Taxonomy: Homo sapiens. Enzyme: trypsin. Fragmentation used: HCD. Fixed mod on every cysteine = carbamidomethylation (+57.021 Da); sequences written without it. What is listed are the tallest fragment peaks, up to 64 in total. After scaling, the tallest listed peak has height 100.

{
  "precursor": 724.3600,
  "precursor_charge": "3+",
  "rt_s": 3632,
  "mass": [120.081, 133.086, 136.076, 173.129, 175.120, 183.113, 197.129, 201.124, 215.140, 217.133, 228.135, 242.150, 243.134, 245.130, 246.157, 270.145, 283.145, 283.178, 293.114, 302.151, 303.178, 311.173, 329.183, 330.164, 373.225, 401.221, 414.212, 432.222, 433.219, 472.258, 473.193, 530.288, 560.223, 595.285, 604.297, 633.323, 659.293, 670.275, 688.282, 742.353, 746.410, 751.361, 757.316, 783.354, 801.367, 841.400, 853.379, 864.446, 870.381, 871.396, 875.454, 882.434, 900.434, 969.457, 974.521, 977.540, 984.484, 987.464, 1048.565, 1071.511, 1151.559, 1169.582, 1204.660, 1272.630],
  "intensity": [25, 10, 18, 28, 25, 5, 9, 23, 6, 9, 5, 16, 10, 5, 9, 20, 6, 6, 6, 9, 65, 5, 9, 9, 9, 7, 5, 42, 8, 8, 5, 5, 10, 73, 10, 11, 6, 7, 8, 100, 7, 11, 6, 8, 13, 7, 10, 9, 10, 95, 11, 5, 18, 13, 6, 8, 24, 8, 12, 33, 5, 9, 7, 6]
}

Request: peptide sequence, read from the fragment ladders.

Taking the precursor at m/z 724.3600 with its charge of 3+, we get a neutral mass of 2170.058 Da.

Beginning at water plus a proton (19.018), read the y ions from the C-terminus:
y1 175.120: +156.102 = R
y2 246.157: +71.037 = A
y3 303.178: +57.021 = G
y4 432.222: +129.044 = E
y5 595.285: +163.063 = Y
y6 742.353: +147.068 = F
y7 871.396: +129.043 = E
y8 984.484: +113.088 = L/I
y9 1071.511: +87.027 = S
Subtracting the last y ion from MH+: 1099.55 = a gap of unknown composition

Reading the b ions from the N-terminus, with a proton (1.007) as the start:
b(n) 242.150: +241.143 = possibly L/I + Q (order not shown)
b(n) 329.183: +87.033 = S
b(n) 688.282: +359.099 = a gap of unknown composition
b(n) 801.367: +113.085 = L/I
b(n) 900.434: +99.067 = V
b(n) 987.464: +87.030 = S

Across the two ladders, b 987.464 to the complement of y 1071.511: 113.10 = L/I

That gives <241.143>S<359.099>LVSLSLEFYEGAR; these steps do not settle the rest. Leu and Ile weigh the same, so both are written L.

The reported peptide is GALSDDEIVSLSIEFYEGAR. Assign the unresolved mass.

Gap 241.143 -> GAL (241.143)
Gap 359.099 -> DDE (359.096)
Its calculated mass is 2170.043 Da, and the precursor gives 2170.058.

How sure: very likely, 90%
Assignments: 120.08 is F immonium, 136.08 is Y immonium, 173.13 is LS-CO internal, 175.12 is y1+, 183.11 is LS-H2O internal, 201.12 is LS internal, 215.14 is EI-CO internal, 242.15 is b3+, 243.13 is EI internal, 246.16 is y2+, 293.11 is YE internal, 303.18 is y3+, 311.17 is b4-H2O+, 329.18 is b4+, 330.16 is SIE internal, 414.21 is y4-H2O+, 432.22 is y4+, 473.19 is DDEI internal, 595.29 is y5+, 670.28 is b7-H2O+, 688.28 is b7+, 742.35 is y6+, 783.35 is b8-H2O+, 801.37 is b8+, 853.38 is y7-H2O+, 871.40 is y7+, 900.43 is b9+, 969.46 is b10-H2O+, 984.48 is y8+, 987.46 is b10+, 1071.51 is y9+, 1169.58 is b12-H2O+